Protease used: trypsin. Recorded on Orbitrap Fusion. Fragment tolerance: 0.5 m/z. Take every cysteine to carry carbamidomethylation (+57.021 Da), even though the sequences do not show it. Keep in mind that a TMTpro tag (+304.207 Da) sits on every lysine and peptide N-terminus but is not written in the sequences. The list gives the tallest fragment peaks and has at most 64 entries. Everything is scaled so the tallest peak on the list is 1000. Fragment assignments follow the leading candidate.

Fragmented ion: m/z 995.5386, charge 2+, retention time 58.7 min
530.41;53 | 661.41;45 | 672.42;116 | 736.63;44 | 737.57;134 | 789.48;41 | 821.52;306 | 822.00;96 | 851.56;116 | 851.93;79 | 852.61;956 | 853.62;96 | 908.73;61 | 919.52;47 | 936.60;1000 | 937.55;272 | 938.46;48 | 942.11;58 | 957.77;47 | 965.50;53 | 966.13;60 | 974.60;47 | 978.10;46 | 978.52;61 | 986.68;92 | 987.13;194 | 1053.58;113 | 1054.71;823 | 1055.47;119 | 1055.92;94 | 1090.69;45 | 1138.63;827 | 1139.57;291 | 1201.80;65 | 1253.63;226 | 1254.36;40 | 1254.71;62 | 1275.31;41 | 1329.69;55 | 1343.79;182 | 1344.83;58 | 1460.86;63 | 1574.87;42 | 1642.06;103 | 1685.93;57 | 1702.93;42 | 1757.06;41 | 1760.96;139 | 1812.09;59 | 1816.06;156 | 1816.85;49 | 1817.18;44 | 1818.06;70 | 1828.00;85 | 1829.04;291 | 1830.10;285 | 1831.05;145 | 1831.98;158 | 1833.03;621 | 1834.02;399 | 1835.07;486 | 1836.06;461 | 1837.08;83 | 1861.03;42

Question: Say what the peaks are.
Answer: 530.41 y4+, 661.41 y5+ +M, 789.48 y6+ +Q, 936.60 y7+ +F, 1138.63 y9+ +SD, 1253.63 y10+ +D, 737.57 b1+ +K, 852.61 b2+ +D, 1054.71 b4+ +SD, 1201.80 b5+ +F, 1329.69 b6+ +Q, 1460.86 b7+ +M, 1574.87 b8+ +N, 1702.93 b9+ +Q, 1816.06 b10+ +L, 919.52 y7-NH3+, 1685.93 b9-NH3+, 986.68 precursor-H2O++, 853.62 b2+ isotope, 937.55 y7+ isotope, 1139.57 y9+ isotope

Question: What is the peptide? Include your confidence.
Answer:
#1 KDSDFQMNQLR - 0.99

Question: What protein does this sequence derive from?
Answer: Serotransferrin (TF, F7DHR8), residues 122 to 132; the same sequence is also encoded elsewhere (other genes: 1).

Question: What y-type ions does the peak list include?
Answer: y4, y5, y6, y7, y9 and y10.

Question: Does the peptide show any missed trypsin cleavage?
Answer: 1 altogether: after K1.